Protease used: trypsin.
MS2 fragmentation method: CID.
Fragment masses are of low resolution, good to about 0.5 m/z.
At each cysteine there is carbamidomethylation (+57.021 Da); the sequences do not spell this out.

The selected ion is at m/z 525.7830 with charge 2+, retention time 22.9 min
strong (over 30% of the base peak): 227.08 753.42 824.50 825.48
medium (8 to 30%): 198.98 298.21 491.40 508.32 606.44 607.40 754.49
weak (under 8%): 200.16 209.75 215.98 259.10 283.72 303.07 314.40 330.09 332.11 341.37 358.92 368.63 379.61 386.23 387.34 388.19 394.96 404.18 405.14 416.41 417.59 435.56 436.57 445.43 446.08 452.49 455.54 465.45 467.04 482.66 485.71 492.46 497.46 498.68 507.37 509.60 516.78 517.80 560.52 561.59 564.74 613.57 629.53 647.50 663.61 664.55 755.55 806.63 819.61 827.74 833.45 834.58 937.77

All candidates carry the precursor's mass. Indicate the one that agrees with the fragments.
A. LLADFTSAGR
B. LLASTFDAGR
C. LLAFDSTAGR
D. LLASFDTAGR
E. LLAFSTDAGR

The peptide is LLAFDSTAGR (C).

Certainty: 0.99
Matched peaks:
b(2): 227.08
b(3): 298.21
y(4)-NH3: 387.34
y(4): 404.18
b(4): 445.43
y(5): 491.40
y(5) isotope: 492.46
b(5): 560.52
b(5) isotope: 561.59
y(6): 606.44
y(7): 753.42
y(7) isotope: 754.49
b(8): 819.61
y(8): 824.50
y(8) isotope: 825.48
y(9): 937.77